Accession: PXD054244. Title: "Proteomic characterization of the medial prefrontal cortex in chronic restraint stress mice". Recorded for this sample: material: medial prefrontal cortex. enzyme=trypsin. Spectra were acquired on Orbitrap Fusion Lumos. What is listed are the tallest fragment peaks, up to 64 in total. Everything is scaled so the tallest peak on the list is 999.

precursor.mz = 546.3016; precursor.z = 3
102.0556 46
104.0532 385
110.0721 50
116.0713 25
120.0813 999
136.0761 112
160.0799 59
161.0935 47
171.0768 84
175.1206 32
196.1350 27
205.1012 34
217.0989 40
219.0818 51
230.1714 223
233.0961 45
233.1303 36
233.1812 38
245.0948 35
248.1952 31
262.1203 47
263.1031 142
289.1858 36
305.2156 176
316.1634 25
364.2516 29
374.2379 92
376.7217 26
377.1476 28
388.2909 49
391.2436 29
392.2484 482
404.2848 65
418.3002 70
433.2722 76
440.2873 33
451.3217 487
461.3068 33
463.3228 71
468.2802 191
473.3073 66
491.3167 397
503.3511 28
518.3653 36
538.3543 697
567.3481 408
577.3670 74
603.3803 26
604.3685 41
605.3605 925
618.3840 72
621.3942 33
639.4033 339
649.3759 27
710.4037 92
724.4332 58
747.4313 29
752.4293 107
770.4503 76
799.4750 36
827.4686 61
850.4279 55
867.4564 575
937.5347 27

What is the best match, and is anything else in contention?
(tmtpro)-SVNFDMTSK(tmtpro) (99%)

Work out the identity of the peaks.
M immonium = 104.05 | F immonium = 120.08 | int(MT-CO) = 205.10 | int(MT) = 233.10 | int(NF) = 262.12 | int(FD) = 263.10 | intact tag = 305.22 | a1 = 364.25 | y4-H2O++ = 376.72 | int(NFD) = 377.15 | b1 = 392.25 | y1 = 451.32 | a2 = 463.32 | b2-H2O = 473.31 | b2 = 491.32 | y2 = 538.35 | a3 = 577.37 | b3 = 605.36 | y3-H2O = 621.39 | y3 = 639.40 | a4 = 724.43 | b4 = 752.43 | y4 = 770.45 | b5-NH3 = 850.43 | b5 = 867.46

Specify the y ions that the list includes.
y1, y2, y3 and y4.

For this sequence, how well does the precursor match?
The theoretical value, m/z 546.3002, yields a relative error of +2.6 ppm.